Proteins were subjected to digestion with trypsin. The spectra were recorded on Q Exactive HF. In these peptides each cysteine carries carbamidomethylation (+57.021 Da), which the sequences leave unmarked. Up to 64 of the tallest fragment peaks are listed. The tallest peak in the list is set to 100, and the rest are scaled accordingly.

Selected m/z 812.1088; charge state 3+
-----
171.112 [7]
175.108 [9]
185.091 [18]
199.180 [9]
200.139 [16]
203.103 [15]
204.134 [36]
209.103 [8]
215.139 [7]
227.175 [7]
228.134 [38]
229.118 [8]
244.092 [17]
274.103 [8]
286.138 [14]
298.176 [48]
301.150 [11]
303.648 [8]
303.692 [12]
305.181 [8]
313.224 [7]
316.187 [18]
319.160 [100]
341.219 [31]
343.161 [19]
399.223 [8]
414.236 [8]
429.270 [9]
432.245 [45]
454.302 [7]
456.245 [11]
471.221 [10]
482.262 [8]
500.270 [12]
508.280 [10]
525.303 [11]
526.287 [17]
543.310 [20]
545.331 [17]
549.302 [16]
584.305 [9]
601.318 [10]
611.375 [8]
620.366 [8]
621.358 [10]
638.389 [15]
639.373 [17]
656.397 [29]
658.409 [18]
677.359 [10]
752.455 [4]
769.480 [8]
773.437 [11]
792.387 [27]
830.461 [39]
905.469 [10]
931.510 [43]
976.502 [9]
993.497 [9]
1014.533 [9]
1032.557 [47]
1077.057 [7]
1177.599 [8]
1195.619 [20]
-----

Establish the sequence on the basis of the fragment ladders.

The precursor ion at m/z 812.1088 carries charge 3+, so its neutral mass is 2433.305 Da.

The y ions, taken from the C-terminus, build up from water plus a proton (19.018):
y2 204.134: +185.116 = possibly G + K
y3 319.160: +115.026 = maybe D
y4 432.245: +113.085 = L/I
y5 545.331: +113.086 = L/I
y6 658.409: +113.078 = L/I
y7 773.437: +115.028 = D
y8 830.461: +57.024 = G
y9 931.510: +101.049 = T
y10 1032.557: +101.047 = T
y11 1195.619: +163.062 = Y
MH+ - last y ion: 1238.69 = a gap, left open

b ions read from the N-terminal end; the starting point is a proton (1.007):
b2 203.103: +202.096 = possibly A + M, or T + T
b3 316.187: +113.084 = L/I
b4 429.270: +113.083 = L/I
b5 543.310: +114.040 = N
b6 656.397: +113.087 = L/I
b7 769.480: +113.083 = L/I

Between the cleavages of b 769.480 and y 1195.619, by the precursor mass: 470.22 = a gap, left open

Result: [gap 202.096]LLNLL[gap 470.22]YTTGDLLL[gap 115.026][gap 185.116], incomplete where a mass is shown. L stands for leucine or isoleucine, which have the same mass.

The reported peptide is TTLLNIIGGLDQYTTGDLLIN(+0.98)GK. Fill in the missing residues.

202.096: TT, 202.095 by calculation
470.22: GGLDQ, 470.213 by calculation
115.026: N(+0.98), 115.027 by calculation
185.116: GK, 185.116 by calculation
Peptide mass: 2433.300 Da (calculated).

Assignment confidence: 99%
Annotation: 319.160 is y3; 298.176 is b3-H2O; 1032.557 is y10; 432.245 is y4; 931.510 is y9; 830.461 is y8; 228.134 is int. LN; 204.134 is y2; 341.219 is int. LLN; 656.397 is b6; 1195.619 is y11; 543.310 is b5; 343.161 is int. GGLD; 658.409 is y6; 185.091 is b2-H2O; 316.187 is b3; 545.331 is y5; 639.373 is b6-NH3; 244.092 is int. DQ; 526.287 is b5-NH3; 200.139 is int. LN-CO; 638.389 is b6-H2O; 203.103 is b2; 286.138 is int. GLD; 525.303 is b5-H2O; 773.437 is y7; 301.150 is y3-H2O; 199.180 is int. LL-CO; 429.270 is b4; 175.108 is a2; 229.118 is int. LD; 769.480 is b7; 274.103 is int. TGD; 414.236 is y4-H2O; 1177.599 is y11-H2O; 399.223 is int. GDLL; 227.175 is int. LL; 171.112 is int. IG; 454.302 is int. LLNI; 215.139 is int. TL; 752.455 is b7-NH3